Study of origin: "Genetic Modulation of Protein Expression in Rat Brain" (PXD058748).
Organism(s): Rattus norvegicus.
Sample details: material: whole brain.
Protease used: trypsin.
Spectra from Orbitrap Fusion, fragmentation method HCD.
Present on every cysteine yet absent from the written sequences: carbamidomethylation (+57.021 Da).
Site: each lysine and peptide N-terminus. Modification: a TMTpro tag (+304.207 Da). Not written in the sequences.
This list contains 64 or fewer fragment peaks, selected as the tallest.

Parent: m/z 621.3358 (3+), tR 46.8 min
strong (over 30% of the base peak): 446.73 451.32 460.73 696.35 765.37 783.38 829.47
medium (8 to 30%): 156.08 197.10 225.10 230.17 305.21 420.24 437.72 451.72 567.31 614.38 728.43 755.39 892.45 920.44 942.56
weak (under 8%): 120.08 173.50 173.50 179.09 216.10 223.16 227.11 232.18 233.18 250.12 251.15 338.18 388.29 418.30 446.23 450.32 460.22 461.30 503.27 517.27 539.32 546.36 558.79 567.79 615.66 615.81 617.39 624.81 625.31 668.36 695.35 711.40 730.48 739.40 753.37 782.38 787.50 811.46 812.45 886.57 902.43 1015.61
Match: DFESHITNYK
How sure: very high
Also possible: n/a
PTMs: only the fixed ones
Monoisotopic mass: 1860.9867 Da
Mass error: -0.6 ppm
Cleavages seen: 9 of 9
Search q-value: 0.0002
From protein: Eukaryotic translation initiation factor 3 subunit C (Eif3c, B5DFC8)
Location: 151-160
Species: Rattus norvegicus
Order not shown by the fragments: none
Peak assignments: 120.08 (imm(F)), 197.10 (int SH-CO), 216.10 (int TN), 223.16 (int HI-CO), 225.10 (int SH), 251.15 (int HI), 305.21 (intact tag), 338.18 (int SHI), 420.24 (b1), 451.32 (y1), 451.72 (b5-H2O++), 460.73 (b5++), 517.27 (b6++), 539.32 (a2), 558.79 (b7-H2O++), 567.31 (b2), 567.79 (b7++), 614.38 (y2), 615.66 (precursor-NH3+++), 615.81 (b8-H2O++), 624.81 (b8++), 668.36 (a3), 696.35 (b3), 711.40 (y3-NH3), 728.43 (y3), 755.39 (a4), 765.37 (b4-H2O), 783.38 (b4), 811.46 (y4-H2O), 812.45 (y4-NH3), 829.47 (y4), 892.45 (a5), 902.43 (b5-H2O), 920.44 (b5), 942.56 (y5)